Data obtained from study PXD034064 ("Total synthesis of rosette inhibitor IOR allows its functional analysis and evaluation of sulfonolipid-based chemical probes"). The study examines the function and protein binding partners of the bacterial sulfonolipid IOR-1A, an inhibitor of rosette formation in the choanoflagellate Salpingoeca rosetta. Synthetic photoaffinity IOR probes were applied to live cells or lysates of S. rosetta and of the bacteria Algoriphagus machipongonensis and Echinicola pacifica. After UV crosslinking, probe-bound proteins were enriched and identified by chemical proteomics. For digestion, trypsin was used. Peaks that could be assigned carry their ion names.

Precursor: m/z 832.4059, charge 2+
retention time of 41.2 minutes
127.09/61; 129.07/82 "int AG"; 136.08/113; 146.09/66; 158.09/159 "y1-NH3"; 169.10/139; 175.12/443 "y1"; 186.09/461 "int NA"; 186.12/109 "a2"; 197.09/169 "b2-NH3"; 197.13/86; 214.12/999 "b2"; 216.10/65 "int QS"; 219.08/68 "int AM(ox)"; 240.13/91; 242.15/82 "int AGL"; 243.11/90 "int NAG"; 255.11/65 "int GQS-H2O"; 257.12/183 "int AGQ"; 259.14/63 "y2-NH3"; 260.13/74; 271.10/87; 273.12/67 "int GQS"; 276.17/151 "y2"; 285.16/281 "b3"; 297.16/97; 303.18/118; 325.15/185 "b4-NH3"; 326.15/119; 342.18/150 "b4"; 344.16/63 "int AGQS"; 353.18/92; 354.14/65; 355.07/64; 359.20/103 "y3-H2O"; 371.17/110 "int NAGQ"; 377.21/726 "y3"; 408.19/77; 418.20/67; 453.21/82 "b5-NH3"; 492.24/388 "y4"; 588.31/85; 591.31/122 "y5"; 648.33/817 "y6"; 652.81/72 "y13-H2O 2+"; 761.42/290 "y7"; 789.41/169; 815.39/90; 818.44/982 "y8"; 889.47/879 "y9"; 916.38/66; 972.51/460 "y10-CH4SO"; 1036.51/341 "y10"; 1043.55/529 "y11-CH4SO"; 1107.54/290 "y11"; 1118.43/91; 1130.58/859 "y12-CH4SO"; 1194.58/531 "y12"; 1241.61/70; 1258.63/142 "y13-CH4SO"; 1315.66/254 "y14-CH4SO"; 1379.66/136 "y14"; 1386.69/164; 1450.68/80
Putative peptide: VNAGQSAM(ox)AGLGVDTTR - 99%
Elemental formula: C66H114N22O26S
Calculated monoisotopic mass: 1662.7995 Da
Explained intensity: 84%
Backbone bonds with an ion: 15 of 16
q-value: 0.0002
Species: Salpingoeca rosetta
Precursor neutral mass: 1662.797 Da